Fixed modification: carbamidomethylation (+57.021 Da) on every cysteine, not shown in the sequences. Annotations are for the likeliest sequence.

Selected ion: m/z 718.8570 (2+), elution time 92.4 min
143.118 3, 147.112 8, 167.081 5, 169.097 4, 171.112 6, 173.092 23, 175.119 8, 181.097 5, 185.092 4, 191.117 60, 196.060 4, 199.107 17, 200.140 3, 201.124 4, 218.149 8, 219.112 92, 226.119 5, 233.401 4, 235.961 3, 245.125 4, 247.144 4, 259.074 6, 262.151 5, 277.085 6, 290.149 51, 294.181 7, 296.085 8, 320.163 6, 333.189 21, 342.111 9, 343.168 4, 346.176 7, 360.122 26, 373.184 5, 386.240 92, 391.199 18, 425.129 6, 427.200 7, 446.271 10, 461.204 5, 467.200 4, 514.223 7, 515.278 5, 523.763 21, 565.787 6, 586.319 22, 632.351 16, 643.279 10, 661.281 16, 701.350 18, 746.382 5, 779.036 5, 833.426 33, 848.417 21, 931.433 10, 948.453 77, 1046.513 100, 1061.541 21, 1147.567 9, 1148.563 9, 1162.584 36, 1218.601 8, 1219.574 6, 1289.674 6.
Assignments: 147.112 (y1); 169.097 (int. PA); 171.112 (int. TP-CO); 173.092 (int. AT); 181.097 (int. TP-H2O); 191.117 (a2); 199.107 (int. TP); 200.140 (y2-H2O); 201.124 (y2-NH3); 218.149 (y2); 219.112 (b2); 262.151 (a3); 290.149 (b3); 320.163 (int. FAT); 346.176 (int. PTF); 373.184 (b4-H2O); 386.240 (y4); 391.199 (b4); 461.204 (int. PTFD); 515.278 (y5); 523.763 (y10++); 586.319 (y6); 661.281 (int. PTFDAE); 701.350 (y7); 848.417 (y8); 1046.513 (y10); 1147.567 (y11); 1148.563 (y11 13C); 1218.601 (y12); 1219.574 (b12)
Proposed peptides:
1. AFATPTFDAEPAAK (prob. 99%)
Mods: none
Precursor error: +0.8 ppm
Bond coverage: 10 of 13
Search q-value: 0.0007
Protein match: FliG protein (fliG, Q6MPH8)
Residues: 225-238

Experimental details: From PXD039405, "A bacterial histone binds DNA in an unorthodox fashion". Peptides were generated by digestion with trypsin. MS/MS fragmentation: HCD.